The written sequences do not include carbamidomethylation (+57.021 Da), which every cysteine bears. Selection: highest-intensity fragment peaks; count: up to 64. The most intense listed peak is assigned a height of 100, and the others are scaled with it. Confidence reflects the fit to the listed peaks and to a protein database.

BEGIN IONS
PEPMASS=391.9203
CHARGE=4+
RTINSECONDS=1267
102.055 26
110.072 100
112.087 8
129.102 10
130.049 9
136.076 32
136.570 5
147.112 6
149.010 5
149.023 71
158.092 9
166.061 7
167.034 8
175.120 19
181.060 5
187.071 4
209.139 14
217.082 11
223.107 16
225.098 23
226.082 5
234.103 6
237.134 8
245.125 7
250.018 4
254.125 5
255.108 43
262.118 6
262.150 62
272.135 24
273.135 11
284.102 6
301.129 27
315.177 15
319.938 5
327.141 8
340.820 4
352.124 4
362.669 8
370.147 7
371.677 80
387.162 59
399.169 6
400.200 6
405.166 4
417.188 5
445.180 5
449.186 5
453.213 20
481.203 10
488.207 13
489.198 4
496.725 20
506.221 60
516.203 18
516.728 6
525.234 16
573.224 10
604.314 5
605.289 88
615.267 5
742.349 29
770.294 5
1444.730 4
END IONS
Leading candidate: N[Deamidated]RDEGSYHVDESR [very strong]
Modified residues: deamidation on N1; Molecular formula: C62H93N21O27; Mass error: -1.8 ppm; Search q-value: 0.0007; Observed mass: 1563.652 Da; Order not fixed by the main ion series: N1-R2, D10-E11
Peak identities: y1 = 175.120; y2 = 262.150; y4 = 506.221; y5 = 605.289; y6 = 742.349; y6 2+ = 371.677; y7 2+ = 453.213; y8 2+ = 496.725; y9 2+ = 525.234; b2 = 272.135; b2 2+ = 136.570; b3 = 387.162; b4 = 516.203; b5 = 573.224; y1-NH3 = 158.092; y2-NH3 = 245.125; y4-H2O = 488.207; y4-NH3 = 489.198; y6-H2O 2+ = 362.669; y9-NH3 2+ = 516.728; b2-H2O = 254.125; b2-NH3 = 255.108; internal EG = 187.071; internal HV-CO = 209.139; internal ES = 217.082; internal HV = 237.134; internal YH-CO = 273.135; internal YH = 301.129; internal YHV = 400.200; internal GSYH = 445.180; internal HVDE = 481.203; immonium E = 102.055; immonium H = 110.072; immonium R-NH3 = 112.087; immonium Y = 136.076

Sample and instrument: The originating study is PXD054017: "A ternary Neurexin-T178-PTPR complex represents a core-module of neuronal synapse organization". Organisms in this study: Mus musculus and Rattus norvegicus. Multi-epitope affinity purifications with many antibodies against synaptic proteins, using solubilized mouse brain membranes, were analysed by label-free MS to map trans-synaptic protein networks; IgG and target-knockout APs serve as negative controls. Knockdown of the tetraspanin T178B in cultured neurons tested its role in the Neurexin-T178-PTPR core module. Brain or neuron membrane fractions solubilized in CL-91, affinity-purified, run briefly on SDS-PAGE, lanes cut in two sections, in-gel trypsin digest; nanoLC C18, acetic acid/acetonitrile gradient, Orbitrap Elite (CID top10) or Q Exactive HF-X (HCD top25), positive mode. Enzyme used for proteolysis: trypsin.